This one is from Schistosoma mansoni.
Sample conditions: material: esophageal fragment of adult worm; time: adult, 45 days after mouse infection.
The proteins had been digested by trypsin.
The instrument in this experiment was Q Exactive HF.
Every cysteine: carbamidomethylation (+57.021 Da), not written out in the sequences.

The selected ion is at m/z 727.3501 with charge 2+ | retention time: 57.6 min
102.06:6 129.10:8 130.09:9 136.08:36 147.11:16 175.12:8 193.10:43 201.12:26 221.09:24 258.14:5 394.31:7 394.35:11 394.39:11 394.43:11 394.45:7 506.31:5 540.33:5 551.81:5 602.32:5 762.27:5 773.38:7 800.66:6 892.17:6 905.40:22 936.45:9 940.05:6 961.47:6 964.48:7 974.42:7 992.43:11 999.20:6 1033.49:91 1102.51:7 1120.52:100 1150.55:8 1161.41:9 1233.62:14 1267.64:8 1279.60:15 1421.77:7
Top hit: GYISPYFLNTEK and a sodium ion in place of a proton (+21.982 Da), position not fixed by the fragments (confidence 0.90)
Marked peaks: 129.10 (y(1)-H2O), 130.09 (y(1)-NH3), 136.08 (immonium Y), 147.11 (y(1)), 193.10 (a(2)), 201.12 (int IS), 221.09 (b(2)), 773.38 (y(6)), 936.45 (y(7)), 1033.49 (y(8)), 1102.51 (y(9)-H2O), 1120.52 (y(9)), 1233.62 (y(10))